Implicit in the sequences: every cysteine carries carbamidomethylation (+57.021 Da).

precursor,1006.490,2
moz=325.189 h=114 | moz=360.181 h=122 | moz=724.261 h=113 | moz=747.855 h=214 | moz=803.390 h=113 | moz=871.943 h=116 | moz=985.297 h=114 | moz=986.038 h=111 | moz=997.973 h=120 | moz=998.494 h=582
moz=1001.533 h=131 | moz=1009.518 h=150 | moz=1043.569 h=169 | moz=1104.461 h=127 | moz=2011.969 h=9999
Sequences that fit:
  IELYTEAFAHQYDLGNK	60%
Ion assignments:
precursor-NH3++ 997.973
precursor 2011.969

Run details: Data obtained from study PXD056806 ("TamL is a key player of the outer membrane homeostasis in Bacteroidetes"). organism=Flavobacterium johnsoniae. Conditions of this sample: medium: CYE medium. For digestion, trypsin was used. The instrument used was timsTOF Pro.